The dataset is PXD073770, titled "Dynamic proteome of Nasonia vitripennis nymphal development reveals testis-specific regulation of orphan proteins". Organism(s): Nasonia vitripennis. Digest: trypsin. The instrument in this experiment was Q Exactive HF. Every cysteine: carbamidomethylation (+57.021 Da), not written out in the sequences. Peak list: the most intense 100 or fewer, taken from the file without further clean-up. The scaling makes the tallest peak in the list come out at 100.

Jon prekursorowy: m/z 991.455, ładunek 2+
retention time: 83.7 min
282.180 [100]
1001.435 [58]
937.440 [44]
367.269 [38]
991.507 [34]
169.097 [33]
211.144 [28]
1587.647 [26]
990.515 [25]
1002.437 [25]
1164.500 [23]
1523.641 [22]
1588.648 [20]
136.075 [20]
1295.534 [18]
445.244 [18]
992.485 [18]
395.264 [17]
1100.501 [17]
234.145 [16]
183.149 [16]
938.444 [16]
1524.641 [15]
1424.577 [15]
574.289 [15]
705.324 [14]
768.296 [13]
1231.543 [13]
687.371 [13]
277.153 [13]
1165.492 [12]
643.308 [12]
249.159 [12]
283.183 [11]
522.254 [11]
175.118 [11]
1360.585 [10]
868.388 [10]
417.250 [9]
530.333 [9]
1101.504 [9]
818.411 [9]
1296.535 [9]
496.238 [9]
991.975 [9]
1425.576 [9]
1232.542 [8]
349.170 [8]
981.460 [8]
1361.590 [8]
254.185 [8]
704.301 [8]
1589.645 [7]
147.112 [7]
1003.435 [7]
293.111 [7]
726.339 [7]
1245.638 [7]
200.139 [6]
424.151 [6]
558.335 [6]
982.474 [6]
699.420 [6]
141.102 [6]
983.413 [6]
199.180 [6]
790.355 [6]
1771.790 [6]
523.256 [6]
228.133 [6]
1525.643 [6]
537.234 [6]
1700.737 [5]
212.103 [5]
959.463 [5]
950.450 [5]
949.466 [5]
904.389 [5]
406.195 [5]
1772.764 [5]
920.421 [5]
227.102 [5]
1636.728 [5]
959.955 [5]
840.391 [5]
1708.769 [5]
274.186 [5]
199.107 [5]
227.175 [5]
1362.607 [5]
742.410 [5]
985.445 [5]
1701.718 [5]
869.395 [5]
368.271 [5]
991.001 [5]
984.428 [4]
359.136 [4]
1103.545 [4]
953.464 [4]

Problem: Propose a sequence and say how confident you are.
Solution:
1) LPAIYEMYPNM[+15.9949]FFDSK | 99%

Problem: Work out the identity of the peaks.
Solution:
m/z 136.08: immonium Y
m/z 141.10: internal-PA-28
m/z 147.11: y1
m/z 169.10: internal-PA
m/z 183.15: a2
m/z 211.14: b2
m/z 212.10: internal-PN
m/z 234.15: y2
m/z 249.16: internal-IY-28
m/z 254.19: a3
m/z 277.15: internal-IY
m/z 282.18: b3
m/z 283.18: b3 iso1
m/z 293.11: internal-YE
m/z 349.17: y3
m/z 359.14: internal-PNM[+15.9949]
m/z 367.27: a4
m/z 368.27: a4 iso1
m/z 395.26: b4
m/z 406.20: internal-IYE
m/z 424.15: internal-YEM
m/z 445.24: internal-PAIY
m/z 496.24: y4
m/z 530.33: a5
m/z 537.23: internal-IYEM
m/z 558.34: b5
m/z 574.29: internal-PAIYE
m/z 643.31: y5
m/z 687.37: b6
m/z 705.32: internal-PAIYEM
m/z 726.34: y6-64
m/z 768.30: internal-PNM[+15.9949]FFD
m/z 818.41: b7
m/z 840.39: y7-64
m/z 904.39: y7
m/z 937.44: y8-64
m/z 938.44: y8-64 iso1
m/z 1001.44: y8
m/z 1002.44: y8 iso1
m/z 1003.44: y8 iso2
m/z 1100.50: y9-64
m/z 1101.50: y9-64 iso1
m/z 1164.50: y9
m/z 1231.54: y10-64
m/z 1232.54: y10-64 iso1
m/z 1295.53: y10
m/z 1296.54: y10 iso1
m/z 1360.59: y11-64
m/z 1361.59: y11-64 iso1
m/z 1424.58: y11
m/z 1425.58: y11 iso1
m/z 1523.64: y12-64
m/z 1524.64: y12-64 iso1
m/z 1525.64: y12-64 iso2
m/z 1587.65: y12
m/z 1588.65: y12 iso1
m/z 1589.65: y12 iso2
m/z 1636.73: y13-64
m/z 1700.74: y13
m/z 1771.79: b15-64

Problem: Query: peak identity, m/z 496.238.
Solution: Assignment for m/z 496.238: y4, i.e. the last 4 residues (FDSK), charge 1+.

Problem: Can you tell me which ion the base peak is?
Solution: What appears at m/z 282.180 is b3, namely the first 3 residues (LPA), charge 1+.

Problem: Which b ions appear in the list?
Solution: b2, b3, b4, b5, b6 and b7.

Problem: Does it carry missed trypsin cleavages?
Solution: There are none.